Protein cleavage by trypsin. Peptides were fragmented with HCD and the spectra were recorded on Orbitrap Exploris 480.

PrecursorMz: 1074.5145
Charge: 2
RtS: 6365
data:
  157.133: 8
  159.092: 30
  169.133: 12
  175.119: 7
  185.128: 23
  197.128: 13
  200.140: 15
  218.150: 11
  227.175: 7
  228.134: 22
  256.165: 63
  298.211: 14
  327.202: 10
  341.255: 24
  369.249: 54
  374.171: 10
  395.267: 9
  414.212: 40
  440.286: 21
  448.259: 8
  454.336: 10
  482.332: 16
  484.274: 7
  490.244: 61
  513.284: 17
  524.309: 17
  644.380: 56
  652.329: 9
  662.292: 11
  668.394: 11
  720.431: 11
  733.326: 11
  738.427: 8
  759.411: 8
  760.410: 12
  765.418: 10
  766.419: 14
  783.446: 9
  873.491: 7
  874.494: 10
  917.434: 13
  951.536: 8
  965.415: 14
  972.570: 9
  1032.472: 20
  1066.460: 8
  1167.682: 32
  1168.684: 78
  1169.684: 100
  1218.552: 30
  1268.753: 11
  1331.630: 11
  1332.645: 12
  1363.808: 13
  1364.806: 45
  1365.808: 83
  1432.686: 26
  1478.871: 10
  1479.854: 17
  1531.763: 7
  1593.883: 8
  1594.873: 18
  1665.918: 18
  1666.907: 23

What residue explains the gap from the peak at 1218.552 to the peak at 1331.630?
The distance between the peaks is 113.078, which fits the residue mass of leucine or isoleucine (L/I), 113.084.

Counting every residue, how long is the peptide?
The peptide has 20 residues.

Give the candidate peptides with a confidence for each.
SAIDETVTLWDALAGDPSMR, 99%

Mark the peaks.
immonium W (159.092), y1 (175.119), y4 (490.244), y6 (662.292), y7 (733.326), y9 (917.434), y10 (1032.472), y11 (1218.552), y12 (1331.630), y13 (1432.686), y14 (1531.763)
Looks chimeric with: LAALLADNPVPVVLDPVMVAK/2 at m/z 1073.12, with b2 (185.128), y2 (218.150), b3 (256.165), b4 (369.249), y4 (448.259), b5 (482.332), y6 (644.380), b7 (668.394), y11 (1167.682)